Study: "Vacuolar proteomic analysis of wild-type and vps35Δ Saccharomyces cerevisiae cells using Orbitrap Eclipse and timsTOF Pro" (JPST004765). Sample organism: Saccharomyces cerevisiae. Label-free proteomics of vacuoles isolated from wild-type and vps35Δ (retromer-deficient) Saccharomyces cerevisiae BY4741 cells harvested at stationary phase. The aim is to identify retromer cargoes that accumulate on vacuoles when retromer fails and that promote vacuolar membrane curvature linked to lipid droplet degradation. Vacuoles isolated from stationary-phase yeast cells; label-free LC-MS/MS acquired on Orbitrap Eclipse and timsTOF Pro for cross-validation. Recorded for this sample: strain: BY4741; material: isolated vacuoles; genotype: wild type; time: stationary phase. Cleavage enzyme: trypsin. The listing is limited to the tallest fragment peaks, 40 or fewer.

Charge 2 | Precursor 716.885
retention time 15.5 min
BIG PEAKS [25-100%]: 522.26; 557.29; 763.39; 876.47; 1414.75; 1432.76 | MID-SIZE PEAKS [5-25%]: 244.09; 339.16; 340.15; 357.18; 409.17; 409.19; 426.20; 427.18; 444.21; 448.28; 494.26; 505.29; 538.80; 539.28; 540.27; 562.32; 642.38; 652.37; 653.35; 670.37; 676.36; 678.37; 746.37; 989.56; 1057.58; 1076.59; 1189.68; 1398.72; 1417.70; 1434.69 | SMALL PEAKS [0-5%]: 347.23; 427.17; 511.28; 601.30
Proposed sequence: QDISLISNGGTLSK
Confidence: confident
Modified residues: none | Molecular formula: C60H105N17O23 | Cleavages seen: 10 of 13 | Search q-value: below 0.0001 | Protein's organism: Saccharomyces cerevisiae | Order not shown by the fragments: Q1-D2, L12-K14
Ion assignments:
- b2, 244.09
- b3-H2O, 339.16
- b3-NH3, 340.15
- y3, 347.23
- b3, 357.18
- b4-H2O, 426.20
- b4-NH3, 427.18
- b4, 444.21
- y4, 448.28
- y5, 505.29
- y11++, 538.80
- b5-H2O, 539.28
- b5-NH3, 540.27
- b5, 557.29
- y6, 562.32
- a6, 642.38
- b6-H2O, 652.37
- b6-NH3, 653.35
- b6, 670.37
- y7, 676.36
- y8-NH3, 746.37
- y8, 763.39
- y9, 876.47
- y10, 989.56
- y11, 1076.59
- y12, 1189.68
- prec, 1432.76